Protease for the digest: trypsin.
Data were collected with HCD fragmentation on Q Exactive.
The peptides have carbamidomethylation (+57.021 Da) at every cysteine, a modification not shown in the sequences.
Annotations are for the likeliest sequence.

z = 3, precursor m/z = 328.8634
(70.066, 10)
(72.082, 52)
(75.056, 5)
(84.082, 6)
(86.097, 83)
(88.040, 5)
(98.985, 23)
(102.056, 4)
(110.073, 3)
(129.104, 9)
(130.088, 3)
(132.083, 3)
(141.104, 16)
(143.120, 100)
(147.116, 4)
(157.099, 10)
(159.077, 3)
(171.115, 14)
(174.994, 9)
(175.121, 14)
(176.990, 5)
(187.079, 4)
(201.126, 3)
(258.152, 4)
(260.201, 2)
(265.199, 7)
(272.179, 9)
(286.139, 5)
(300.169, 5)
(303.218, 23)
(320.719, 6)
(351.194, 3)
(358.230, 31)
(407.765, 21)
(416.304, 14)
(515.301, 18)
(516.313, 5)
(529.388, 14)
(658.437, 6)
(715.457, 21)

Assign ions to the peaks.
175.12 (y1), 303.22 (y2), 515.30 (y4), 258.15 (y4^2+), 351.19 (y5^2+), 171.12 (b2), 143.12 (a2), 70.07 (imm(P)), 84.08 (imm(K-17)), 86.10 (imm(L/I)), 88.04 (imm(D))

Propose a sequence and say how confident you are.
GILWPDKR - 98%